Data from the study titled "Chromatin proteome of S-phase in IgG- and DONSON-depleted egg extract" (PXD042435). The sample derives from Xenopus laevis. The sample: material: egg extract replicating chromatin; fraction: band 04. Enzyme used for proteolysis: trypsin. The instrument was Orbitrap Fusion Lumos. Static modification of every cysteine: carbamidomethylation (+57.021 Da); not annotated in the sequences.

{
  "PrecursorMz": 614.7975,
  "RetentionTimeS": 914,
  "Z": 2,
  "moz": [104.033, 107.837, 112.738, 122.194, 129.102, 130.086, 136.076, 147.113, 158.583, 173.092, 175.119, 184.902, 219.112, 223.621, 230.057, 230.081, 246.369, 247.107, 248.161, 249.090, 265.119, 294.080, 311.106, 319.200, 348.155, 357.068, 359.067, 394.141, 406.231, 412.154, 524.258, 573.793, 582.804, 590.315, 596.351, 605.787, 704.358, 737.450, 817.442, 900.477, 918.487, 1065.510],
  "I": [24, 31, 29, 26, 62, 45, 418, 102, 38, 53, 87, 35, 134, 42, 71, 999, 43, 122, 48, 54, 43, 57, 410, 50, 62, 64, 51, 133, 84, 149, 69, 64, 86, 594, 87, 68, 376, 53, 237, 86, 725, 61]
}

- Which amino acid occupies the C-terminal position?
  The residue is lysine (K).

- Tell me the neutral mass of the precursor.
  The expression (m/z − 1.00728) × 2 evaluates to 1227.580 Da.

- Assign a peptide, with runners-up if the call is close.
  YM(ox)TLNPSSATK, probability 99%

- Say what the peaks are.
  129.10 -> y1-H2O | 130.09 -> y1-NH3 | 136.08 -> Imm-Y | 147.11 -> y1 | 173.09 -> internal-AT | 247.11 -> b2-CH4SO | 248.16 -> y2 | 249.09 -> internal-M(ox)T | 311.11 -> b2 | 319.20 -> y3 | 348.16 -> b3-CH4SO | 394.14 -> b3-H2O | 406.23 -> y4 | 412.15 -> b3 | 524.26 -> y10-H2O++ | 590.32 -> y6 | 605.79 -> p-H2O++ | 704.36 -> y7 | 817.44 -> y8 | 900.48 -> y9-H2O | 918.49 -> y9

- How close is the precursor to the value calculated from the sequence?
  m/z calculated: 614.7975. Resulting error: -0.1 ppm.

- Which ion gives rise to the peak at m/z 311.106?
  The peak at m/z 311.106 comes from b2, that is, the first 2 residues (YM), charge 1+.